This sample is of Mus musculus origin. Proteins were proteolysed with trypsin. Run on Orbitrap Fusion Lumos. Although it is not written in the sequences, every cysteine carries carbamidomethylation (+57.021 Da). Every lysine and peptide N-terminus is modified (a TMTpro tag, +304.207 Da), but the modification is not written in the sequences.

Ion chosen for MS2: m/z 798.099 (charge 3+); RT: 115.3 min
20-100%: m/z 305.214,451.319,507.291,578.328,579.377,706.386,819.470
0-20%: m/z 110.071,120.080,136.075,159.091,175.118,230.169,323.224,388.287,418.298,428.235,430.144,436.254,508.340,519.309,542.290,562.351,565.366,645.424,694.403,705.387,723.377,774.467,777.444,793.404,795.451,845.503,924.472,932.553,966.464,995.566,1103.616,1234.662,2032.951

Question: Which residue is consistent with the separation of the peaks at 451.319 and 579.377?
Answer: Observed difference: 128.058. Matching residue: glutamine (Q). Residue mass: 128.059.

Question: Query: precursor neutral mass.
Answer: A neutral mass of 2391.275 Da follows from (m/z − 1.00728) × 3.

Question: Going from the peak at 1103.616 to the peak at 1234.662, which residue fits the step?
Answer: A residue mass of 131.040, that of methionine (M), matches the observed gap of 131.046.

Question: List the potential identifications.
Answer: MAAQIIGNMYSLTDQK
Estimated probability: 99%

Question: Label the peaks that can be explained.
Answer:
136.075,immonium Y
305.214,cleaved tag
436.254,b1
451.319,y1
507.291,b2
562.351,y2-NH3
578.328,b3
579.377,y2
694.403,y3
706.386,b4
777.444,y4-H2O
795.451,y4
819.470,b5
932.553,b6
995.566,y6
1103.616,b8
1234.662,b9

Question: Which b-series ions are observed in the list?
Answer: b1, b2, b3, b4, b5, b6, b8 and b9.

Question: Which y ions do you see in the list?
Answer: y1, y2, y3, y4 and y6.

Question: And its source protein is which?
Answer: Stalled ribosome sensor GCN1 (Gcn1, E9PVA8), residues 1634 to 1649.